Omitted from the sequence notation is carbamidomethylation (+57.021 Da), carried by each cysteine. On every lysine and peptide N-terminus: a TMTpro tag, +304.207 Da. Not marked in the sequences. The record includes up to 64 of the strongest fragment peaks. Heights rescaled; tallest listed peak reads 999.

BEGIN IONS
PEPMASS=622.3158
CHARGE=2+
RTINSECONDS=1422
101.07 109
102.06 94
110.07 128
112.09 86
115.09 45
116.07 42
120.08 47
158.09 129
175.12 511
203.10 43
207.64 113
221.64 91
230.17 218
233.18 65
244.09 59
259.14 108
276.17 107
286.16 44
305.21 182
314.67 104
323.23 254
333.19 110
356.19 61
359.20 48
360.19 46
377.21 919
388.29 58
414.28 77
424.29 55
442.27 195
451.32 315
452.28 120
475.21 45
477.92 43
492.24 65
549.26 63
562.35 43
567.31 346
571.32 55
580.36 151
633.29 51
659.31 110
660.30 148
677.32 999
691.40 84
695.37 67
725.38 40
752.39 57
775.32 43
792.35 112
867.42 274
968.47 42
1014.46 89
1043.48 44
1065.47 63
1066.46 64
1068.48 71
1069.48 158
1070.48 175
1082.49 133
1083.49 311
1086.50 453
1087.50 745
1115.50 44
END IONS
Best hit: FDQGDTTR [high, 99%]
Modifications: only the fixed ones
Calculated monoisotopic mass: 1242.6165 Da
Mass error: +0.4 ppm
Protein: Junctional adhesion molecule A (F11R, Q9Y624)
Residues: 64-71
Organism: Homo sapiens
Precursor neutral mass: 1242.617 Da
Order taken from the database: none
Assignments:
677.32 → y6
377.21 → y3
175.12 → y1
567.31 → b2
867.42 → b5
305.21 → tag ion
660.30 → y6-NH3
158.09 → y1-NH3
452.28 → b1
792.35 → y7
659.31 → y6-H2O
101.07 → imm Q
259.14 → y2-NH3
276.17 → y2
112.09 → imm R-NH3
695.37 → b3
492.24 → y4
549.26 → y5
244.09 → internal-DQ
752.39 → b4
424.29 → a1
359.20 → y3-H2O
120.08 → imm F
360.19 → y3-NH3
475.21 → y4-NH3
203.10 → internal-TT
775.32 → y7-NH3
968.47 → b6

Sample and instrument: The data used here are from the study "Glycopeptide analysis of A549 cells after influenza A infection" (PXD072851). Host proteins cross-linked to influenza A haemagglutinin were knocked down by siRNA in A549 cells, and the effect on the host proteome and on haemagglutinin glycosylation after infection was measured. Full proteome and glycopeptide-enriched samples were TMT-labelled, pooled and pre-fractionated before LC-MS/MS; these runs are full-proteome fractions of one TMT set. Experimental condition: organism: Homo sapiens; influenza A virus; strain: A549; material: cells; fraction: F14. Cleaved with trypsin. The data were collected using HCD fragmentation.